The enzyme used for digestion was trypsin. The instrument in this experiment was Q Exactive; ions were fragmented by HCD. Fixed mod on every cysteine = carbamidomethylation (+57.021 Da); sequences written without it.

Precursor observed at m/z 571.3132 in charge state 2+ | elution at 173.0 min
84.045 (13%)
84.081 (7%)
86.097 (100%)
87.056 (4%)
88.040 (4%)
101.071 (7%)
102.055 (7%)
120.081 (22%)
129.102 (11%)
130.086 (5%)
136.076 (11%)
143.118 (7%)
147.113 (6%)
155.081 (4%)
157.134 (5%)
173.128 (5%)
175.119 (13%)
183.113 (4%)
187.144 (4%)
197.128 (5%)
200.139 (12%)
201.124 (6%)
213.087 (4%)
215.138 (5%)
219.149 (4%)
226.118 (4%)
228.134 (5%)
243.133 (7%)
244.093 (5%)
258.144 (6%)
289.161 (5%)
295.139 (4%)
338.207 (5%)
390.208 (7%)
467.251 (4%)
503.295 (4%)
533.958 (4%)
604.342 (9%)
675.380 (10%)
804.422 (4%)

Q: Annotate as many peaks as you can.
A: 175.12 y1 +R | 289.16 y3 +GG | 390.21 y4 +T | 503.30 y5 +L | 604.34 y6 +T | 675.38 y7 +A | 804.42 y8 +E | 338.21 b3 +(-17.03)-QLL | 467.25 b4 +E | 84.05 a1 | 197.13 a2 | 187.14 int. TL-CO | 215.14 int. TL | 243.13 int. LE | 86.10 imm L/I | 101.07 imm Q | 102.06 imm E

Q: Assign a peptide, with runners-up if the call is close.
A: (-17.03)-QLLEATLTGGR
Confidence in the match: confident, 99%
Alternative assignments: none close

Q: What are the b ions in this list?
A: b3 and b4.

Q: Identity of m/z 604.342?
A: The peak at m/z 604.342 is y6: the last 6 residues (TLTGGR), charge 1+.

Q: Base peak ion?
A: The ion imm L/I gives the peak at m/z 86.097; it corresponds to the immonium ion of leucine or isoleucine.